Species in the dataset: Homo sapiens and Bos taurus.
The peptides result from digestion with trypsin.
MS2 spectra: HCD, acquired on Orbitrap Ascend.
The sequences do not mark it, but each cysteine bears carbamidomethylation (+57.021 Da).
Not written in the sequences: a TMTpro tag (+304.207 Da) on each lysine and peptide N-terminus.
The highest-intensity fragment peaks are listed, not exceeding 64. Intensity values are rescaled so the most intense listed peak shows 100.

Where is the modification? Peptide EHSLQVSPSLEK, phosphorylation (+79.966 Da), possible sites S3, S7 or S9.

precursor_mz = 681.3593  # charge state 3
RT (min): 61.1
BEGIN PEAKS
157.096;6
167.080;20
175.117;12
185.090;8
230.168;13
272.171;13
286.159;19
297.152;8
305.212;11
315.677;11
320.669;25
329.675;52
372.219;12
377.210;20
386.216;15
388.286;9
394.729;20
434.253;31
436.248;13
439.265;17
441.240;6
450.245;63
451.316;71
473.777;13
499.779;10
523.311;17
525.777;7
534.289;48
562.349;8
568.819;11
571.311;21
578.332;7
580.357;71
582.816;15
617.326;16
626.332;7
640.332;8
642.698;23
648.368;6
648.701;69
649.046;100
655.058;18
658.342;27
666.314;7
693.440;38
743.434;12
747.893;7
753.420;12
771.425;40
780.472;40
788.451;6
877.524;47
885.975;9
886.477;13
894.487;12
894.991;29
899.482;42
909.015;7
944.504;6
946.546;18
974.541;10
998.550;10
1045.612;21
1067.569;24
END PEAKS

Localization to S7 is in line with y5^2 at 439.265, y4 at 780.472 and y5 at 877.524; localization to S9 is not. S7, not S3, is consistent with b3^2 at 329.675, b5^2 at 450.245 and b5 at 899.482. The modification is assigned to S7: EHSLQVS[Phospho]PSLEK.

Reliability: 99%
Identified fragments:
157.096	internal-PS-CO
167.080	internal-PS-H2O
185.090	internal-PS
286.159	b2^2
305.212	cleaved tag
320.669	b3-H2O^2
329.675	b3^2
377.210	b4-H2O^2
386.216	b4^2
434.253	b1
439.265	y5^2
441.240	b5-H2O^2
450.245	b5^2
451.316	y1
473.777	y6-H3PO4^2
499.779	b6^2
523.311	y7-H3PO4^2
534.289	b7-H3PO4^2
562.349	y2-H2O
571.311	b2
580.357	y2
582.816	b8-H3PO4^2
626.332	b9-H3PO4^2
640.332	b3-H2O
648.701	prec-H3PO4^3
658.342	b3
666.314	b9-H2O^2
693.440	y3
743.434	a4
753.420	b4-H2O
771.425	b4
780.472	y4
877.524	y5
899.482	b5
946.546	y6-H3PO4
998.550	b6
1045.612	y7-H3PO4
1067.569	b7-H3PO4